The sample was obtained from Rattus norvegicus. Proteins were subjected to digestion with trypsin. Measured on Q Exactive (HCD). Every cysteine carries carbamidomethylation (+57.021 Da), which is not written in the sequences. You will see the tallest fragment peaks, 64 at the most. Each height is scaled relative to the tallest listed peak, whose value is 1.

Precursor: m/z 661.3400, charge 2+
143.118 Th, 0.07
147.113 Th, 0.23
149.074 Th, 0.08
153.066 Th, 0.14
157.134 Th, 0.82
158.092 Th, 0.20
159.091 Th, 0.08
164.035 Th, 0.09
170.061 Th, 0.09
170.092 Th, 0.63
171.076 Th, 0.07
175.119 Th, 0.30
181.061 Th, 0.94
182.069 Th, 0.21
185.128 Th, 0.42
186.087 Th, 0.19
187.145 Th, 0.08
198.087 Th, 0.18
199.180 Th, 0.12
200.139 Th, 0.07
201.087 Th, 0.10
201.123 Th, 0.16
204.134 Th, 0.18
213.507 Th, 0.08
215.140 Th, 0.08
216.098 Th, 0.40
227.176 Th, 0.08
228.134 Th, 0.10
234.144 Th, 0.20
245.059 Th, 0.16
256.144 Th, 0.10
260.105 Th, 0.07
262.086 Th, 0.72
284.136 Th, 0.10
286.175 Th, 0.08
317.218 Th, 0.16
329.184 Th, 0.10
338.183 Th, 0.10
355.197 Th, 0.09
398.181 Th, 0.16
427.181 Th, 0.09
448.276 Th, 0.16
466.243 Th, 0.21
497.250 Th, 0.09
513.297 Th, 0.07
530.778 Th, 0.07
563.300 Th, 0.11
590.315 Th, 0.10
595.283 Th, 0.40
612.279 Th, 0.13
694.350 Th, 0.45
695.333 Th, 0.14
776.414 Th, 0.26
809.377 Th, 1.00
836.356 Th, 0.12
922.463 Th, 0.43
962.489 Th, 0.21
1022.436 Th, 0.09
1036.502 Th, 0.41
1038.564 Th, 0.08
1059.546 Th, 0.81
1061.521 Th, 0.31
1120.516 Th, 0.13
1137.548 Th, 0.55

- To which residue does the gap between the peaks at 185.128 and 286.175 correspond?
  The observed gap, 101.047, agrees with the residue mass of threonine (T), 101.048.

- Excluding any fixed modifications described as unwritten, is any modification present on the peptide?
  No, none.

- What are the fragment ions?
  y1	175.119
y2	338.183
y3	466.243
y4	595.283
y5	694.350
y6	809.377
y7	922.463
y8	1036.502
y9	1137.548
b2	185.128
b3	286.175
b5	513.297
y1-NH3	158.092
y9-NH3	1120.516
a2	157.134
internal-ITN	329.184

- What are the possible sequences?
  AITNLDVEQYR
Confidence: near certain

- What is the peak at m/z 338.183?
  The peak at m/z 338.183 is the ion y2, which here means the last 2 residues (YR), charge 1+.

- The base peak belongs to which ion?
  That peak, m/z 809.377, is y6: the last 6 residues (DVEQYR), charge 1+.